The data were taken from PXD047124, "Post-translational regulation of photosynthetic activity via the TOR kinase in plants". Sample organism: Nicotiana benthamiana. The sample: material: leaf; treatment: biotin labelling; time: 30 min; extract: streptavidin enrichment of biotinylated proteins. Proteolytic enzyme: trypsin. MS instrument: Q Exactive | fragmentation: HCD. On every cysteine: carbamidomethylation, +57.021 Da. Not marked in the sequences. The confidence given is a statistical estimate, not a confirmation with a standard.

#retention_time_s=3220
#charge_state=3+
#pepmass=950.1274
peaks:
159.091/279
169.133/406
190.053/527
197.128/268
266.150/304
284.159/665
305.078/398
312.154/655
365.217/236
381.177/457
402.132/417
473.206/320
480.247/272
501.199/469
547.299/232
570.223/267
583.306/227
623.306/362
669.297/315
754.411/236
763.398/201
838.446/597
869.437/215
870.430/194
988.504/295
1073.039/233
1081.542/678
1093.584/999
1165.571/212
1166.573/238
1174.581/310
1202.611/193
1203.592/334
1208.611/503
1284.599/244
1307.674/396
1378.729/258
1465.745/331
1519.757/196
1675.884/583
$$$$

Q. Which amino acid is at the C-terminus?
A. The residue is lysine (K).

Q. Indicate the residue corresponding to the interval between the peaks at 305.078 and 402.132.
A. gap=97.054; residue=proline (P); residue mass=97.053

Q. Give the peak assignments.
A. y6 = 754.411 | y9 = 1093.584 | y9(2+) = 547.299 | y10 = 1208.611 | y11 = 1307.674 | y12 = 1378.729 | y13 = 1465.745 | y15 = 1675.884 | y15(2+) = 838.446 | y18(2+) = 988.504 | y19(2+) = 1081.542 | y21(2+) = 1174.581 | b1 = 190.053 | b2 = 305.078 | b3 = 402.132 | b4 = 501.199 | y19-NH3(2+) = 1073.039 | y21-H2O(2+) = 1165.571 | b5-H2O = 570.223 | b6-CH4SO = 623.306 | b6-H2O = 669.297 | a4 = 473.206 | int PV-CO = 169.133 | int PV = 197.128 | int PVS-H2O = 266.150 | int PVS = 284.159 | int DPV = 312.154 | int PLSAVD = 583.306 | Imm-W = 159.091

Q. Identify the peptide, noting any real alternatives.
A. [Acetyl]-M[Oxidation]DPVSVWGNEPLSAVDPEIHDLIEK
Assignment confidence: 99%

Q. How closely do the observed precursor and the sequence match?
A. Taking 950.1285 as the calculated m/z, the error equals -1.2 ppm.

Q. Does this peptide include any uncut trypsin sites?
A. No missed cleavages.